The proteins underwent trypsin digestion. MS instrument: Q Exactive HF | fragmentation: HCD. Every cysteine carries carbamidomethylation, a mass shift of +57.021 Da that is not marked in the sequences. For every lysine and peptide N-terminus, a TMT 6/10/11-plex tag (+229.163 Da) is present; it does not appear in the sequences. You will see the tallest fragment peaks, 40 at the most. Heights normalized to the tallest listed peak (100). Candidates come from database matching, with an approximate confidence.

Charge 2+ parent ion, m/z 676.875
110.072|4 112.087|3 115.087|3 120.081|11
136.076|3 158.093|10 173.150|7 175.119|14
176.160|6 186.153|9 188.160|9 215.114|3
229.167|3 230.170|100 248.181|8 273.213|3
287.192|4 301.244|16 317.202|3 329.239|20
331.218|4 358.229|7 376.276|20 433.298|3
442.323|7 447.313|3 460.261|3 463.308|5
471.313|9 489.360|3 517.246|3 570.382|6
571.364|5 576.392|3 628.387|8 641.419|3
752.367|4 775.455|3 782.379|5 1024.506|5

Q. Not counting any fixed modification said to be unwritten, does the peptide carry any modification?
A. Modifications to report: none.

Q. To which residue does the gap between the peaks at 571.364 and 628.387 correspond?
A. A difference of 57.023 is observed; it matches glycine (G), residue mass 57.021.

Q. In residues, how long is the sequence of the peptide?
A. 11 residues long.

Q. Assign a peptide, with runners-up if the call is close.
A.
#1 VLEGFSSATGR [very high, 99%]

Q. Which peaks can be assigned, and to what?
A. tag ion at 230.170 | b_1 at 329.239 | a_1 at 301.244 | y_1 at 175.119 | imm(F) at 120.081 | y_1-NH3 at 158.093 | b_4 at 628.387 | b_2 at 442.323 | b_3 at 571.364 | y_10 at 1024.506 | y_8 at 782.379 | y_2-NH3 at 215.114 | imm(R-NH3) at 112.087 | b_5 at 775.455